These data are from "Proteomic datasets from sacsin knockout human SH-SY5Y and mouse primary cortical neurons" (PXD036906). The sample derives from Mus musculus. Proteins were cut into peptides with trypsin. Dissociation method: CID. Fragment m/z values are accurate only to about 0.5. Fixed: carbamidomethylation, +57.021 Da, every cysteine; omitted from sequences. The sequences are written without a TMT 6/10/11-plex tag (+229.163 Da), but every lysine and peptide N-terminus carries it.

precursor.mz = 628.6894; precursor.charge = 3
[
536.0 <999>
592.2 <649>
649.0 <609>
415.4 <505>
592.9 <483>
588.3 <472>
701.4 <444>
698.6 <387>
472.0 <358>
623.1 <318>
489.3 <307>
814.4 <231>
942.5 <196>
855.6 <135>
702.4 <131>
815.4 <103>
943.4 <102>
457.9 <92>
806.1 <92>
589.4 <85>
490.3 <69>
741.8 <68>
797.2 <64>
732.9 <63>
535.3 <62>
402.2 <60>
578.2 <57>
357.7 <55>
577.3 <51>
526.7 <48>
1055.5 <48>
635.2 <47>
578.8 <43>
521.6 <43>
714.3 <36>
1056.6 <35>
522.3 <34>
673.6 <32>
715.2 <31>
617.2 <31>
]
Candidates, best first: {"AFEHDLQLLVSQVR": "99%"}
Modified residues: only the fixed ones | Elemental formula: C82[13C]4H139N22[15N]O24 | Calculated monoisotopic mass: 1883.0468 Da | Mass error: -0.2 ppm | Explained intensity: 85% | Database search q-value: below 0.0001 | Taxon: Mus musculus | Observed mass: 1883.046 Da | Order not fixed by the main ion series: A1-E3, L6-Q7
Ion assignments: b4++ (357.7); y3+ (402.2); b5++ (415.4); y8++ or b6++ (472.0); y4+ (489.3); y4+ 13C (490.3); b7-H2O++ (526.7); b7++ (536.0); b3+ (577.3); y5+ (588.3); y5+ 13C (589.4); b8++ (592.2); precursor-H2O+++ (623.1); b9++ (649.0); b10++ (698.6); y6+ (701.4); y6+ 13C (702.4); b4+ (714.3); b11-H2O++ (732.9); b11++ (741.8); b12++ (806.1); y7+ (814.4); y7+ 13C (815.4); b13++ (855.6); b6+ or y8+ (942.5); y9+ (1055.5); y9+ 13C (1056.6)